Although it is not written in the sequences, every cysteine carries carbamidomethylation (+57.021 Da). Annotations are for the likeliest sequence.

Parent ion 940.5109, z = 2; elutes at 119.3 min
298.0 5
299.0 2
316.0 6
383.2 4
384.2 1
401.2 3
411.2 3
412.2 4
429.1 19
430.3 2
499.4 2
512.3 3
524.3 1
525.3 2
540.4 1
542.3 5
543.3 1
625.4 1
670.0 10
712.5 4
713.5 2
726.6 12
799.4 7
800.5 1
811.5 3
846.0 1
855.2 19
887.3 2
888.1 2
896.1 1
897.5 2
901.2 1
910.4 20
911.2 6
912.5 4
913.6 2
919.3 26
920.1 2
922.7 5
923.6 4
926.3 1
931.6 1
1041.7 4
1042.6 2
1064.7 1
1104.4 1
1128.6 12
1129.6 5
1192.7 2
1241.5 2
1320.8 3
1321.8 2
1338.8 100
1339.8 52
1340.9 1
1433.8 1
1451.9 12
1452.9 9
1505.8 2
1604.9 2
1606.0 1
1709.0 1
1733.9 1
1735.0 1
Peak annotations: 1338.8 -> y12; 1339.8 -> y12 iso1; 429.1 -> b4; 855.2 -> y16++; 726.6 -> y13++; 1128.6 -> y10; 1451.9 -> y13; 670.0 -> y12++; 1452.9 -> y13 iso1; 799.4 -> y7; 316.0 -> b3; 542.3 -> b5; 1129.6 -> y10 iso1; 298.0 -> b3-H2O; 912.5 -> y8; 412.2 -> b4-NH3; 1041.7 -> y9; 712.5 -> y6; 512.3 -> y4; 401.2 -> a4; 411.2 -> b4-H2O; 1320.8 -> y12-H2O; 525.3 -> b5-NH3; 430.3 -> b4 iso1; 913.6 -> y8 iso1; 1505.8 -> b14; 713.5 -> y6 iso1; 1042.6 -> y9 iso1; 800.5 -> y7 iso1; 543.3 -> b5 iso1; 1735.0 -> b16 iso1; 1733.9 -> b16
Possible peptides:
1. [Carbamyl]-QSGIIPISELSSLHVEK (prob. 0.80)
2. something else (prob. 0.20)
Measured neutral mass: 1879.007 Da

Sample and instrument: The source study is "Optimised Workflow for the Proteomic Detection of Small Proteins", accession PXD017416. The sample comes from Bacillus subtilis subsp. subtilis str. 168. The sample: strain: 168 trp+; material: cells; extract: Lys-C digest; method: LTQ Orbitrap Elite, CID. Dissociation method: CID. Fragment tolerance: 0.5 m/z.